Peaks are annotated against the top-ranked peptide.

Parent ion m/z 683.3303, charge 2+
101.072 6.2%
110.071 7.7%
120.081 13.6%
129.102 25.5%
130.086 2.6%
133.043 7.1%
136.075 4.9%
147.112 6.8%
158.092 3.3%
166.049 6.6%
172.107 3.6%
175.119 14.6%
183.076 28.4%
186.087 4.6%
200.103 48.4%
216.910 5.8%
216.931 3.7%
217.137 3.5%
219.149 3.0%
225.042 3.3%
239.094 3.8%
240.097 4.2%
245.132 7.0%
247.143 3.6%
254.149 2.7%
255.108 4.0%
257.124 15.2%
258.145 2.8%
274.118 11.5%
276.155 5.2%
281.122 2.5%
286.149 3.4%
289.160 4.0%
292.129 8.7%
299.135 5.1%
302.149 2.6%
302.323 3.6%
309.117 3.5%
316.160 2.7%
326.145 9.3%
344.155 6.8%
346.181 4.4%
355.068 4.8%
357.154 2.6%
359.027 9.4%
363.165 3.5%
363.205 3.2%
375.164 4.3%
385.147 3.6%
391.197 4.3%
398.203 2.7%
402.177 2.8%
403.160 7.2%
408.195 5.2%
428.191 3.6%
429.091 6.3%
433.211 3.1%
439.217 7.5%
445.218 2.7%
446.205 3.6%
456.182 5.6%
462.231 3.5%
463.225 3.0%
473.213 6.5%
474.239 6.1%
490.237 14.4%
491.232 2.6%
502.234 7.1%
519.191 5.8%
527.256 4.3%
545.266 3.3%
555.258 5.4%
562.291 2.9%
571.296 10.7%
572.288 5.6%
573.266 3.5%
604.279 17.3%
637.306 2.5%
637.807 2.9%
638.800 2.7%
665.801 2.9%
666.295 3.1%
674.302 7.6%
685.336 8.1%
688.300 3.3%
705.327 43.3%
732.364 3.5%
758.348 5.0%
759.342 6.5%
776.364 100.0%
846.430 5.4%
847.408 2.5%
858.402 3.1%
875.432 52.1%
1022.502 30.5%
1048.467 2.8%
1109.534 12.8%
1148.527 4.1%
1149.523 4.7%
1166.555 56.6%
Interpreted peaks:
imm(Q)	101.072
imm(F)	120.081
y1-NH3	158.092
a2	172.107
y1	175.119
b2-NH3	183.076
internal QG	186.087
b2	200.103
internal FV-CO	219.149
b3-NH3	240.097
internal FV	247.143
b3	257.124
internal GSF-H2O	274.118
y2	289.160
internal GSF	292.129
a4	316.160
b4-H2O	326.145
b4	344.155
y3	346.181
internal GSFV	391.197
y4	433.211
b5-H2O	473.213
y5	490.237
b6-H2O	572.288
b6-NH3	573.266
y6	604.279
y13-H2O^2	638.800
y7-NH3	688.300
y7	705.327
y8-H2O	758.348
y8-NH3	759.342
y8	776.364
b9-H2O	858.402
y9	875.432
y10	1022.502
y11	1109.534
y12-NH3	1149.523
y12	1166.555
ID: AQGSFVATNGSGNR
Conf.: secure, 99%
Elemental formula: C55H88N20O21; Theoretical neutral mass: 1364.6433 Da; Precursor mass error: +2.0 ppm; Bonds covered: 12 of 13; Observed mass: 1364.646 Da

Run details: Species of origin: Giardia duodenalis assemblage B. Sample details: strain: WBC6; material: trophozoites; genotype: wild type (untransfected); medium: modified TYI-S-33. Proteolysis: trypsin. The instrument was Q Exactive HF, and the fragmentation method was HCD.